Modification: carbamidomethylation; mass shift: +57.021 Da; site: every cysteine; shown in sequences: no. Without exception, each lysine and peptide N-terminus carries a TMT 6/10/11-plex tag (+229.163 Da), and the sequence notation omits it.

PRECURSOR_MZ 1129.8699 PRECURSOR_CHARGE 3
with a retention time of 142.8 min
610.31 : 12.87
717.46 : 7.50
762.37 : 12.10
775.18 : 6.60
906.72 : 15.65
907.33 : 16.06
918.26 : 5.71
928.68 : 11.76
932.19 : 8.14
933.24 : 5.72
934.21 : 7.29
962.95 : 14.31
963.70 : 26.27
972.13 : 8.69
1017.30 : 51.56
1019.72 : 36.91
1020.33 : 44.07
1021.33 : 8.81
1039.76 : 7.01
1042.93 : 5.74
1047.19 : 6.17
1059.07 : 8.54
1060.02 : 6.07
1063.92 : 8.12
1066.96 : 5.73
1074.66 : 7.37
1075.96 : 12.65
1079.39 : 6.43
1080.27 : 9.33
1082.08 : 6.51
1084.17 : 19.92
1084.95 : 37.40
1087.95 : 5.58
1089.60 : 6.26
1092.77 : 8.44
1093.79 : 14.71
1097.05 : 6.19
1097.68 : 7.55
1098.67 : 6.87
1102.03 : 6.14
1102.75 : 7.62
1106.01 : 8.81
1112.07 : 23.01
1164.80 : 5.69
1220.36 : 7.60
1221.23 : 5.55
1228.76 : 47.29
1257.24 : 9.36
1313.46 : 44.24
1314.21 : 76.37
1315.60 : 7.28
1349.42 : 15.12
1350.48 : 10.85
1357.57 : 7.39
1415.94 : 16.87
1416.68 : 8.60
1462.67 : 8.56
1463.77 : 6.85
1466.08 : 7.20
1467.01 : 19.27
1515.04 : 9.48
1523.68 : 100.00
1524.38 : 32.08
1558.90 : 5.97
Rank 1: SEDEEDAAKDTYIIECQGIGM(ox)TNPNL [0.99]
PTMs: oxidation on M21
Monoisotopic mass: 3386.5900 Da
Precursor mass error: -0.6 ppm
Share of listed intensity explained: 41%
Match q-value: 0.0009
Source protein: RNA 3'-terminal phosphate cyclase (RTCA, O00442)
Organism: Homo sapiens
Residues the ladder does not order: S1-D6, A7-K9, D10-Y12, G20-M21, T22-N23, P24-L26
What each peak is:
1523.68: b23++
1228.76: b17++
1313.46: b19++
1020.33: b14++
1084.95: b15++
963.70: b13++
1415.94: b21++
907.33: b12++
1349.42: y12 or y22++
762.37: y7
1257.24: b18++
1416.68: b9-NH3
1462.67: y13
717.46: b9++
934.21: b6
1463.77: y13 M+1
1164.80: b16++

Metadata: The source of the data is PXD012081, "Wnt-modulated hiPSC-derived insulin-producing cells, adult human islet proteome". Origin (species): Homo sapiens. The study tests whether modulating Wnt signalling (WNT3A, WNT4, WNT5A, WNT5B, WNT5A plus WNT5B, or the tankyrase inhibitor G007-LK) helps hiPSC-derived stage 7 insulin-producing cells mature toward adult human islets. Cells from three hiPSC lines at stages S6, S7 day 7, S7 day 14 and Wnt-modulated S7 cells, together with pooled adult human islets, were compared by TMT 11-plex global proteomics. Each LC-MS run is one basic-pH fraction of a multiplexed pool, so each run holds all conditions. The sample: run type: fraction series; material: hiPSC-derived pancreatic endocrine cells and adult pancreatic islets (mixed in TMT pool); extract: basic pH reversed-phase peptide fraction. The digestion used trypsin. Acquisition: CID on Orbitrap Fusion. Fragment tolerance: 0.5 m/z.